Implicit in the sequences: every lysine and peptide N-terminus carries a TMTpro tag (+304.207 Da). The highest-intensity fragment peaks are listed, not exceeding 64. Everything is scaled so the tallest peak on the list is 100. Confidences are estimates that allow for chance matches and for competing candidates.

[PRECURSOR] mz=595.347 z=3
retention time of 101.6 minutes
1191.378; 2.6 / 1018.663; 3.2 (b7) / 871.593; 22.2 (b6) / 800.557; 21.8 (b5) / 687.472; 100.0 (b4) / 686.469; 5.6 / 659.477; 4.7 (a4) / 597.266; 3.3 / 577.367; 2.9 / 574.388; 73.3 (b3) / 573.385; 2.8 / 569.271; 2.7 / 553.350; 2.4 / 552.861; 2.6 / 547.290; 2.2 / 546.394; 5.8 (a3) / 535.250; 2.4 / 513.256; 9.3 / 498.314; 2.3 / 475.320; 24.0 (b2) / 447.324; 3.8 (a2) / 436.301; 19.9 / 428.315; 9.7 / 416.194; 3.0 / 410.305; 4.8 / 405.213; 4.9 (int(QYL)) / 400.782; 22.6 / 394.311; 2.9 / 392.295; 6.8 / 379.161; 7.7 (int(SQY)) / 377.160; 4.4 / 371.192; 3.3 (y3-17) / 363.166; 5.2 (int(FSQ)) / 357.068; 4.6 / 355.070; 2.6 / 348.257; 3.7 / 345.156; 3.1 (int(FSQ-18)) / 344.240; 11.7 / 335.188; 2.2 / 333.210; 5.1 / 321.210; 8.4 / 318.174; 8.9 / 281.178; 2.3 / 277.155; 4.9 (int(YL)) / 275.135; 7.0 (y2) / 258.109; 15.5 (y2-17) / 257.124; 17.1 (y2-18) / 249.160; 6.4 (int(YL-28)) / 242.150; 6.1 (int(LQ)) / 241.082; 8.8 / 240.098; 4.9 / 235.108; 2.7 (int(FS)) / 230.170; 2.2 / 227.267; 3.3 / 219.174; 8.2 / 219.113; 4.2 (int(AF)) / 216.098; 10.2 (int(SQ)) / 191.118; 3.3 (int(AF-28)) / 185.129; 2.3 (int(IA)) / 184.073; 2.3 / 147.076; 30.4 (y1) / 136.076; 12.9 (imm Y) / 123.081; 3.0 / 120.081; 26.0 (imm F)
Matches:
#1 GLVLIAFSQYLQQ: 0.99
PTMs: only the fixed ones | Molecular formula: C78[13C]7H135N17[15N]2O22 | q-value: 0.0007 | Protein match: Albumin (ALB, P02769) | Organism: Bos taurus

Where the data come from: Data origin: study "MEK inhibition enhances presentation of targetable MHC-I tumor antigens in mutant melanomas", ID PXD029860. The sample under study is from Homo sapiens. Sample conditions: strain: SK-MEL-28; material: melanoma cells. Proteins were cut into peptides with trypsin. Instrument: Orbitrap Exploris 480, HCD.